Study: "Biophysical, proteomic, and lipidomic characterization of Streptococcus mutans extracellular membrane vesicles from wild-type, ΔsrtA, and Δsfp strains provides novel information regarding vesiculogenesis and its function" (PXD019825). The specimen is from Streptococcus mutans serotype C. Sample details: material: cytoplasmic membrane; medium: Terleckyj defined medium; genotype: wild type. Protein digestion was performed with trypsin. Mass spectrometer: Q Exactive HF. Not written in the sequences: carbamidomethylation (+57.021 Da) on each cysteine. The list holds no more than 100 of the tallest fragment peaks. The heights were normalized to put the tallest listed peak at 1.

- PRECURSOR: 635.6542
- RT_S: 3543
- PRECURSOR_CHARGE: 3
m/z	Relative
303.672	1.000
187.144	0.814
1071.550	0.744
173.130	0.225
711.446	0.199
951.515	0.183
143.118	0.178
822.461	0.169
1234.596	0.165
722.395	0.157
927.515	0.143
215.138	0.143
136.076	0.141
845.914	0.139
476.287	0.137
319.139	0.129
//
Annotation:
y4	476.287
y9	1071.550
y10 +Y	1234.596
y14^2+	845.914
b2 +TL	215.138
a2	187.144
Imm-Y	136.076
Peptide candidates:
1. TLFATHYHELTDLSTR (prob. 90%)
Elemental formula: C85H129N23O27; Monoisotopic mass: 1903.9428 Da; Mass error: -1.1 ppm; Intensity explained: 49%; Bond coverage: 4 of 15; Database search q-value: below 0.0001; Protein match: DNA mismatch repair protein MutS (mutS, Q8DRW8); Position in protein: 711-726; Organism: Streptococcus mutans; Precursor neutral mass: 1903.941 Da; Stretches of unproven order: T1-L2, F3-H6, H8-D12, L13-R16